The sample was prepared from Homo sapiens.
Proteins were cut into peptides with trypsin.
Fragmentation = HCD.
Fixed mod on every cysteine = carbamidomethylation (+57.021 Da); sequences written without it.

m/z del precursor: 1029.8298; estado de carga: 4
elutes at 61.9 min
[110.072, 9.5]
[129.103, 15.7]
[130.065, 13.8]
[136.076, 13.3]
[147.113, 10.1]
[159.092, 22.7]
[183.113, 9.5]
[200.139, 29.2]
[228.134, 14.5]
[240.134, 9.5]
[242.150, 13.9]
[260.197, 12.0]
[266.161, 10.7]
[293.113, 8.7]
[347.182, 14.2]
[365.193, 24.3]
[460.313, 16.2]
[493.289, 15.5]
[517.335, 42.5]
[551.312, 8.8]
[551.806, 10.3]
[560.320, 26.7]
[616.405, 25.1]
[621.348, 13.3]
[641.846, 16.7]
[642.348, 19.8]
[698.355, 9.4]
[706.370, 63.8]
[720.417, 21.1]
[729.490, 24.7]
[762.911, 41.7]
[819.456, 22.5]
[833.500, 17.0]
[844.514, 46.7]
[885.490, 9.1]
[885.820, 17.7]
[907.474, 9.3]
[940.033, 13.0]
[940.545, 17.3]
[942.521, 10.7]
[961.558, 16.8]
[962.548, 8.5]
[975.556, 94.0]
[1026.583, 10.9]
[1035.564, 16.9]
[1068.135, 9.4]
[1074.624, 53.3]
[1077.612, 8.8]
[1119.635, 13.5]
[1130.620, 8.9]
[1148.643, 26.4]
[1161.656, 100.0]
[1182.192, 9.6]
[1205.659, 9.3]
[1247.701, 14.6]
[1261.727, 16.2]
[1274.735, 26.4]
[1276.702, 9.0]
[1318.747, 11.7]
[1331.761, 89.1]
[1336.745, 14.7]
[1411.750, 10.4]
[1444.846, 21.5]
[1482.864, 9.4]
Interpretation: NIHKQVIQSAYEIIKLKGYTSWAIGLSVMDLVGSILK - confident
Mods: none
Molecular formula: C190H311N47O52S
Calculated monoisotopic mass: 4115.2857 Da
Precursor mass error: +1.1 ppm
Bonds covered: 25 of 36
From protein: L-lactate dehydrogenase C chain (LDHC, P07864)
Location: 229-265
Protein's organism: Homo sapiens
Measured neutral mass: 4115.290 Da
Residues whose order the peaks leave open: N1-I2, S9-A10, K15-A23, S34-I35
Peak labels:
[110.072, 9.5] = imm. H
[129.103, 15.7] = y1-H2O
[130.065, 13.8] = ?
[136.076, 13.3] = imm. Y
[147.113, 10.1] = y1
[159.092, 22.7] = imm. W
[183.113, 9.5] = ?
[200.139, 29.2] = a2
[228.134, 14.5] = b2
[240.134, 9.5] = ?
[242.150, 13.9] = internal-IQ
[260.197, 12.0] = y2
[266.161, 10.7] = internal-HK
[293.113, 8.7] = internal-YE
[347.182, 14.2] = b3-H2O
[365.193, 24.3] = b3
[460.313, 16.2] = y4
[493.289, 15.5] = b4
[517.335, 42.5] = y5
[551.312, 8.8] = b10-H2O^2
[551.806, 10.3] = b10-NH3^2
[560.320, 26.7] = b10^2
[616.405, 25.1] = y6
[621.348, 13.3] = b5
[641.846, 16.7] = b11^2
[642.348, 19.8] = b11^2 iso1
[698.355, 9.4] = ?
[706.370, 63.8] = b12^2
[720.417, 21.1] = b6
[729.490, 24.7] = y7
[762.911, 41.7] = b13^2
[819.456, 22.5] = b14^2
[833.500, 17.0] = b7
[844.514, 46.7] = y8
[885.490, 9.1] = ?
[885.820, 17.7] = ?
[907.474, 9.3] = ?
[940.033, 13.0] = ?
[940.545, 17.3] = ?
[942.521, 10.7] = ?
[961.558, 16.8] = b8
[962.548, 8.5] = ?
[975.556, 94.0] = y9
[1026.583, 10.9] = ?
[1035.564, 16.9] = ?
[1068.135, 9.4] = ?
[1074.624, 53.3] = y10
[1077.612, 8.8] = ?
[1119.635, 13.5] = b10
[1130.620, 8.9] = ?
[1148.643, 26.4] = ?
[1161.656, 100.0] = y11
[1182.192, 9.6] = ?
[1205.659, 9.3] = ?
[1247.701, 14.6] = ?
[1261.727, 16.2] = ?
[1274.735, 26.4] = y12
[1276.702, 9.0] = ?
[1318.747, 11.7] = ?
[1331.761, 89.1] = y13
[1336.745, 14.7] = b23^2
[1411.750, 10.4] = ?
[1444.846, 21.5] = y14
[1482.864, 9.4] = ?